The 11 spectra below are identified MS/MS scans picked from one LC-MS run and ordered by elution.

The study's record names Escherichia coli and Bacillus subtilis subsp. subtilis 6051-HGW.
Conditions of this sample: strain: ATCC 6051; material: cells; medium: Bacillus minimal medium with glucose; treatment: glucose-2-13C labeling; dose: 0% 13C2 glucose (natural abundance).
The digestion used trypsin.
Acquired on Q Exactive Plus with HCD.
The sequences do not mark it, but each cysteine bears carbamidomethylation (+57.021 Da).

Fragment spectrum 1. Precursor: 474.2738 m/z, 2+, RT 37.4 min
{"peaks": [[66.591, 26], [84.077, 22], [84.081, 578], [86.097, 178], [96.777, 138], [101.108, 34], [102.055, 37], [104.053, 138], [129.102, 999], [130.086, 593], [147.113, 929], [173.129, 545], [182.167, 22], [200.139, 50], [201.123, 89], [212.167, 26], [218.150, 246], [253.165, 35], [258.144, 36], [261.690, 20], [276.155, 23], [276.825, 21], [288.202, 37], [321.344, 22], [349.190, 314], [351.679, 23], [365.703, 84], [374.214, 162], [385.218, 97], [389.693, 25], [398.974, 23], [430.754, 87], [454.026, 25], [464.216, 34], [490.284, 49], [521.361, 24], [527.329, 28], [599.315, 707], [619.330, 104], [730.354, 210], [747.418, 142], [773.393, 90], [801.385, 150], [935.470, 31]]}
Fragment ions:
147.113: y1 +K
276.155: y2 +E
490.284: y4 +TL
619.330: y5 +E
747.418: y6 +K
374.214: y6²⁺
430.754: y7²⁺ +L
201.123: b2 +SL
129.102: y1-H2O
130.086: y1-NH3
258.144: y2-H2O
365.703: y6-NH3²⁺
173.129: a2
84.081: imm K-NH3
86.097: imm L/I
101.108: imm K
102.055: imm E
Peptide call: SLKETLEK
Probability: 0.99
Other candidates: none in contention
Share of listed intensity explained: 64%; Backbone bonds with an ion: 6 of 7; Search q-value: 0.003; Species: Bacillus subtilis; Stretches of unproven order: T5-L6
Another precursor seems to contribute: IRDVDMAK [z=2] - y2 218.150, y3 349.190, b3 385.218, y4 464.216, b5 599.315, b6 730.354, b7 801.385

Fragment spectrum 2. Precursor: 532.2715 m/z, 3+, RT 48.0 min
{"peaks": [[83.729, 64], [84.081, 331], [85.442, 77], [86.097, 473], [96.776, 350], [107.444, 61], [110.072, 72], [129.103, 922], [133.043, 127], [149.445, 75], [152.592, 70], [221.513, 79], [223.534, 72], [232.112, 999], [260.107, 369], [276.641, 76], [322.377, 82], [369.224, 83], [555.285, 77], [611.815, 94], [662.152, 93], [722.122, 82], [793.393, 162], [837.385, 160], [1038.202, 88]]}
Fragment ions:
369.224: y3 +PPR
555.285: y5 +GE
793.393: y7 +TH
611.815: y12²⁺
260.107: b2 +CV
133.043: a1
232.112: a2
86.097: imm L/I
110.072: imm H
Peptide call: CVITGATVTHGEPPR
Probability: 0.90
Other candidates: none in contention
Share of listed intensity explained: 48%; Backbone bonds with an ion: 5 of 14; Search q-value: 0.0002; Species: Bacillus subtilis; Stretches of unproven order: C1-V2, T4-V8, T9-H10, G11-E12, P13-R15

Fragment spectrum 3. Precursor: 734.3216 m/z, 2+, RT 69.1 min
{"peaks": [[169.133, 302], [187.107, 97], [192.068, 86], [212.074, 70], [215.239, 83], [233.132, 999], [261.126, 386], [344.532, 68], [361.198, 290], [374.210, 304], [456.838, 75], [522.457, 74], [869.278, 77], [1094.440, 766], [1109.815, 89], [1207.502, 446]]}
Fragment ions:
361.198: y2 +WR
1094.440: y9
261.126: b2 +M[+15.9949]I
374.210: b3 +I
233.132: a2
Peptide call: M[+15.9949]IIGTDEESDWR
Probability: 0.90
Other candidates: none in contention
Share of listed intensity explained: 65%; Backbone bonds with an ion: 3 of 11; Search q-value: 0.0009; Species: Bacillus subtilis; Stretches of unproven order: M1-I2, G4-D10, W11-R12

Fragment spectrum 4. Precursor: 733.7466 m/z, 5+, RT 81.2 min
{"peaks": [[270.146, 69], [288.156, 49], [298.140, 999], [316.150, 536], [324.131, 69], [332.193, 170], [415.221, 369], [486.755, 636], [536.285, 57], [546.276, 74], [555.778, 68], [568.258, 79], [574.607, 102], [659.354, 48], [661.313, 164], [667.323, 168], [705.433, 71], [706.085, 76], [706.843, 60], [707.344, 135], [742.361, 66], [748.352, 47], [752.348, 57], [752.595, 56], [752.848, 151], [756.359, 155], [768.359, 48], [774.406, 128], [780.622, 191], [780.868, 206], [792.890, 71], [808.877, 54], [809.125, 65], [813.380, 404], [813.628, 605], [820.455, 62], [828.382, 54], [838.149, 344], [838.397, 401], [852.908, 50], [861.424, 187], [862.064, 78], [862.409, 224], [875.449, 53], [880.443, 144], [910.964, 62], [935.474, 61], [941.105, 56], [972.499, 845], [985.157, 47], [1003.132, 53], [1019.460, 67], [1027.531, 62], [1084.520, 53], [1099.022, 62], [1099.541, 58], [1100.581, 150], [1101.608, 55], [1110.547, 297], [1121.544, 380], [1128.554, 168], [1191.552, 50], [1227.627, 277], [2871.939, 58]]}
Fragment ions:
332.193: y3 +GQK
705.433: y6 +FII
820.455: y7 +D
935.474: y8 +D
1121.544: y10 +GE
706.843: y13²⁺ +PGH
742.361: y14²⁺ +A
792.890: y15²⁺ +T
861.424: y16²⁺ +H
574.607: y16³⁺
910.964: y17²⁺ +V
1019.460: y19²⁺ +GC
756.359: y22³⁺ +AGT
1191.552: y23²⁺ +D
828.382: y24³⁺ +T
862.064: y25³⁺ +T
316.150: b3 +DSL
415.221: b4 +V
659.354: b6 +ML
852.908: y16-NH3²⁺
298.140: b3-H2O
288.156: a3
270.146: internal TAP
324.131: internal GEH
Peptide call: DSLVMLGEHVTTDAGTGCVHTAPGHGEDDFIIGQK
Probability: 0.99
Other candidates: none in contention
Share of listed intensity explained: 36%; Backbone bonds with an ion: 18 of 34; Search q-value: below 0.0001; Species: Bacillus subtilis; Stretches of unproven order: D1-L3, M5-L6, G7-V10, A14-T16, G17-C18, P23-H25, G26-E27, F30-I32, G33-K35
Another precursor seems to contribute: KGSTITYEFTVPTLDGSPSAK [z=3] - y7 661.313, y9 875.449, b8 880.443, y10 972.499, b10 1128.554, b11 1227.627

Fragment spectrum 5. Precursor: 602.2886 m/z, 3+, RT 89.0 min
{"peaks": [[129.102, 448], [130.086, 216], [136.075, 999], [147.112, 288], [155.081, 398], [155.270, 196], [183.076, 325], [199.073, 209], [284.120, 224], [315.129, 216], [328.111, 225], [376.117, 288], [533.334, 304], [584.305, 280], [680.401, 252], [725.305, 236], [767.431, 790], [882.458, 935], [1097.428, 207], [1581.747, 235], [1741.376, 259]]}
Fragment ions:
147.112: y1 +K
533.334: y5
680.401: y6 +F
767.431: y7 +S
882.458: y8 +D
129.102: y1-H2O
130.086: y1-NH3
183.076: b2-H2O
284.120: b3-H2O
136.075: imm Y
Peptide call: EATYDETIDSFTTIAK
Probability: 0.90
Other candidates: none in contention
Share of listed intensity explained: 64%; Backbone bonds with an ion: 5 of 15; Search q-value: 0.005; Species: Bacillus subtilis; Stretches of unproven order: E1-I8, T12-A15

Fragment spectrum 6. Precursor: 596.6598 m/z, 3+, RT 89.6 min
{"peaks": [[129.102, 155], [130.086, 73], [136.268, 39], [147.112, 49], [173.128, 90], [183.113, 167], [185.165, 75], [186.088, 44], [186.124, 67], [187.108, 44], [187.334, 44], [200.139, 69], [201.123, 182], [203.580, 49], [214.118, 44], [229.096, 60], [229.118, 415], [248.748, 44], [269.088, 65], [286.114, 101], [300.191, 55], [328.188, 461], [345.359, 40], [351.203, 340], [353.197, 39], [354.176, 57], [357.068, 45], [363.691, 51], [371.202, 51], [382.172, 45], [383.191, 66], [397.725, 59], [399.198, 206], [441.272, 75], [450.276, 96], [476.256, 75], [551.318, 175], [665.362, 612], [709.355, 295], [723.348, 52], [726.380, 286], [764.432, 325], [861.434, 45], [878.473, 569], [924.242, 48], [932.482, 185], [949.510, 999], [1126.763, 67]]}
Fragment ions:
147.112: y1 +K
351.203: y3 +GF
450.276: y4 +V
551.318: y5 +T
665.362: y6 +N
764.432: y7 +V
878.473: y8 +N
949.510: y9 +A
229.118: b2 +LD
328.188: b3 +V
441.272: b4 +I
726.380: b7 +GNN
129.102: y1-H2O
130.086: y1-NH3
932.482: y9-NH3
709.355: b7-NH3
201.123: a2
300.191: a3
186.088: internal AN
186.124: internal NV-CO
214.118: internal NV
286.114: internal GNN
399.198: internal IGNN
Peptide call: LDVIGNNIANVNTVGFK
Probability: 0.99
Other candidates: none in contention
Share of listed intensity explained: 80%; Backbone bonds with an ion: 12 of 16; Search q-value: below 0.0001; Species: Bacillus subtilis; Stretches of unproven order: L1-D2, G5-N7, G15-F16

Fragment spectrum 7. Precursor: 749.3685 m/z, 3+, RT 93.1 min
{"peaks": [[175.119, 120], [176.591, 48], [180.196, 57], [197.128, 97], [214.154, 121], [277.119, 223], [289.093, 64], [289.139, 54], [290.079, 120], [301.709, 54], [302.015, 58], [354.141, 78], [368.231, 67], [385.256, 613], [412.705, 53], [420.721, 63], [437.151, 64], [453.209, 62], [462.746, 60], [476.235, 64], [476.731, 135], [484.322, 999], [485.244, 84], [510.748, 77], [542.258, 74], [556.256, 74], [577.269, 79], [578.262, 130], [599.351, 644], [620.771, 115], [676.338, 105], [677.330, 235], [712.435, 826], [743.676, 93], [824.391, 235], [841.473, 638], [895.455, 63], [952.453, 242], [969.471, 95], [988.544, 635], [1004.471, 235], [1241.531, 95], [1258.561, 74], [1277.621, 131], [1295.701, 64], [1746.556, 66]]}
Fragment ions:
175.119: y1 +R
385.256: y3 +PL
484.322: y4 +V
599.351: y5 +D
712.435: y6 +L
841.473: y7 +E
988.544: y8 +F
1277.621: y10 +CE
969.471: b8
485.244: b8²⁺
1258.561: b10 +CE
368.231: y3-NH3
577.269: b5-H2O
578.262: b5-NH3
289.139: b5-H2O²⁺
676.338: b6-H2O
677.330: b6-NH3
412.705: b7-NH3²⁺
952.453: b8-NH3
476.235: b8-H2O²⁺
476.731: b8-NH3²⁺
556.256: b9-H2O²⁺
1241.531: b10-NH3
620.771: b10-H2O²⁺
214.154: a2
197.128: internal VP
277.119: internal EF
290.079: internal CE
354.141: internal SEH
437.151: internal CEF
453.209: internal SEHV
Peptide call: QLSEHVFQCEFELDVPLR
Probability: 0.90
Other candidates: none in contention
Share of listed intensity explained: 84%; Backbone bonds with an ion: 8 of 17; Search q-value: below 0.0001; Species: Bacillus subtilis; Stretches of unproven order: Q1-Q8, C9-E10, P16-L17

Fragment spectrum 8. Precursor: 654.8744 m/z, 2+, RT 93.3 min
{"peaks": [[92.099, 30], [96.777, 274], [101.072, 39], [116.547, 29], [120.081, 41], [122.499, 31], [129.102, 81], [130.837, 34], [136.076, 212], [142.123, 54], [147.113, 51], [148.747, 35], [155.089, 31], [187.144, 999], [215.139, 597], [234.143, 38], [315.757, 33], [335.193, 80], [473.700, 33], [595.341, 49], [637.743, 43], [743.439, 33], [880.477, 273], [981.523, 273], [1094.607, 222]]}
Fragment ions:
147.113: y1 +K
234.143: y2 +S
335.193: y3 +T
595.341: y5 +FI
880.477: y8 +GDL
981.523: y9 +T
1094.607: y10 +L
215.139: b2 +TL
129.102: y1-H2O
187.144: a2
120.081: imm F
Peptide call: TLLTGDLFITSK
Probability: 0.99
Other candidates: none in contention
Share of listed intensity explained: 75%; Backbone bonds with an ion: 7 of 11; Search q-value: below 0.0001; Species: Bacillus subtilis; Stretches of unproven order: T1-L2, G5-L7, F8-I9

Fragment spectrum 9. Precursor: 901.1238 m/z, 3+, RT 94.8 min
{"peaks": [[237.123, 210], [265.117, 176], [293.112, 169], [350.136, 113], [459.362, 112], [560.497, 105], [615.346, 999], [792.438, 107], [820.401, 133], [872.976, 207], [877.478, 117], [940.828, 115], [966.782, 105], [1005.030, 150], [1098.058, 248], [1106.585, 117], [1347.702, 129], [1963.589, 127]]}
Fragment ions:
615.346: y5
877.478: y7 +YV
1347.702: y11
872.976: y15²⁺
1005.030: y17²⁺ +TY
1098.058: y19²⁺ +GE
237.123: internal TY-CO
265.117: internal TY
293.112: internal YE
350.136: internal YEG
Peptide call: LTYEGETYGVIQIEDLYVPDKQK
Probability: 0.90
Other candidates: none in contention
Share of listed intensity explained: 73%; Backbone bonds with an ion: 6 of 22; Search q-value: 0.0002; Species: Bacillus subtilis; Stretches of unproven order: L1-E4, G5-E6, T7-Y8, G9-Q12, I13-L16, Y17-V18, P19-K23

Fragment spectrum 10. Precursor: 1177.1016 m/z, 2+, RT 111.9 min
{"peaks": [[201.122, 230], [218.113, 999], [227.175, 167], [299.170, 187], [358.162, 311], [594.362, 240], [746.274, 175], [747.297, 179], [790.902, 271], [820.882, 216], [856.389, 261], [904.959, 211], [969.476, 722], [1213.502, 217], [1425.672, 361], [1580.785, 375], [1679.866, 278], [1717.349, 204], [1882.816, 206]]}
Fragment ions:
218.113: y2 +AQ
227.175: b2 +LL
1580.785: b13
790.902: b13²⁺
1679.866: b14 +V
904.959: b15²⁺ +E
969.476: b16²⁺ +E
299.170: y3-H2O
594.362: b6-H2O
201.122: internal TV
358.162: internal IED
Peptide call: LLANTVIEDYRYEVEEVVAQ
Probability: 0.90
Other candidates: none in contention
Share of listed intensity explained: 69%; Backbone bonds with an ion: 6 of 19; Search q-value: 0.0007; Species: Bacillus subtilis; Stretches of unproven order: A3-E13, A19-Q20

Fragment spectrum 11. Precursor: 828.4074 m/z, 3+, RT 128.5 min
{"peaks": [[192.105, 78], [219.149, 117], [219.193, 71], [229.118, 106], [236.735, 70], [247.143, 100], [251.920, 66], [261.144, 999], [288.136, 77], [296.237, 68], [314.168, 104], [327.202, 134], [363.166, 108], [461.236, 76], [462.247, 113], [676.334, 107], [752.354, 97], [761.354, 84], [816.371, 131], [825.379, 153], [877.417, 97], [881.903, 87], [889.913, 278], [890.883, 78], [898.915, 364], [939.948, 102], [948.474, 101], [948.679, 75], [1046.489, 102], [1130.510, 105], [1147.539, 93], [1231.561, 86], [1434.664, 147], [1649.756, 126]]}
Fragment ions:
261.144: y2 +LE
1147.539: b9
1434.664: b11 +TW
761.354: b12²⁺ +S
1649.756: b13 +Q
825.379: b13²⁺
898.915: b14²⁺ +F
1130.510: b9-NH3
1231.561: b10-NH3
816.371: b13-H2O²⁺
889.913: b14-H2O²⁺
1046.489: b17-H2O²⁺
219.149: internal FV-CO
229.118: internal DI
247.143: internal FV
288.136: internal TW
314.168: internal VVD
363.166: internal SQF
461.236: internal FVVD
Peptide call: QDDIYNRLETWSQFVVDILE
Probability: 0.90
Other candidates: none in contention
Share of listed intensity explained: 71%; Backbone bonds with an ion: 6 of 19; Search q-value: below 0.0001; Species: Bacillus subtilis; Stretches of unproven order: Q1-E9, T10-W11, V15-I18, L19-E20